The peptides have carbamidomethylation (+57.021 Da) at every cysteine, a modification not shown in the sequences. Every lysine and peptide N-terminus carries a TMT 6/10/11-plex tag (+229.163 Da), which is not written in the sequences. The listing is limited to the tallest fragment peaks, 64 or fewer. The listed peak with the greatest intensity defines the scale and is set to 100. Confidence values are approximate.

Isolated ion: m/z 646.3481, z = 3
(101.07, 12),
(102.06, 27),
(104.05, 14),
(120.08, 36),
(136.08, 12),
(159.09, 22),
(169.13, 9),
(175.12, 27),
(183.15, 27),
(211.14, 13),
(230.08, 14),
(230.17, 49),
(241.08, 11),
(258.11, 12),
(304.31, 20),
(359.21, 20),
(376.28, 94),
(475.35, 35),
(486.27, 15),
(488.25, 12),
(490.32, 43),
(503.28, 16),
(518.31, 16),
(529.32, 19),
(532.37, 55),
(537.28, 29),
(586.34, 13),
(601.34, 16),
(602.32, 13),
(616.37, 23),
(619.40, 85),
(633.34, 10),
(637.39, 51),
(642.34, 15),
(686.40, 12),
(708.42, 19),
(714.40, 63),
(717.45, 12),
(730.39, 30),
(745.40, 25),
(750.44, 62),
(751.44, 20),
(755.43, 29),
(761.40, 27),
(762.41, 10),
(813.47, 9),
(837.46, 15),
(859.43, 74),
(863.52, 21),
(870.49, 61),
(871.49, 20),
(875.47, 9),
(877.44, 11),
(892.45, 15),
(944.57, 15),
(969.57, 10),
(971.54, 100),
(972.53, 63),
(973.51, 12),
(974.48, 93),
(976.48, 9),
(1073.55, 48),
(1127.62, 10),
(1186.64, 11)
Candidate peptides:
1. EELEELQEAFNK, probability 99%
Modifications: only the fixed ones; Elemental formula: C80[13C]8H139N17[15N]2O29; Calculated mass: 1936.0195 Da; Precursor error: +1.5 ppm; From protein: Plastin 1 (Pls1, A0A0G2QC04); Position in protein: 11-22; Organism: Rattus norvegicus; Measured neutral mass: 1936.022 Da; Order not fixed by the main ion series: none
Fragment matches: y1 at 376.28, y2 at 490.32, y3 at 637.39, y4 at 708.42, y5 at 837.46, b1 at 359.21, b2 at 488.25, b3 at 601.34, b4 at 730.39, b5 at 859.43, b6 at 972.53, imm. Q at 101.07, imm. E at 102.06, imm. F at 120.08, tag ion at 230.17
Probably co-isolated: ICLEDNVLMSGVK (3+, m/z 646.03): y2 at 475.35, b2 at 503.28, y3 at 532.37, b3 at 616.37, y4 at 619.40, y5 at 750.44, b6 at 974.48, b7 at 1073.55, b8 at 1186.64

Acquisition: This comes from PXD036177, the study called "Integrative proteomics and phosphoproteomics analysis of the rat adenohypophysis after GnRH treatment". The sample was taken from Rattus norvegicus. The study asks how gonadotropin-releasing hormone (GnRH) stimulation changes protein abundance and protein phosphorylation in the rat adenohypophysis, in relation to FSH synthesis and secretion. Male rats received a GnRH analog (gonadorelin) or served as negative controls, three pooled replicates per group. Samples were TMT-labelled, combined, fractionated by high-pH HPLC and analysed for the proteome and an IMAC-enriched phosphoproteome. Recorded for this sample: material: adenohypophysis; multiplexed conditions: negative control and GnRH (gonadorelin) treated. The peptides come from proteins digested with trypsin. Precursors were fragmented using HCD; instrument: Q Exactive HF.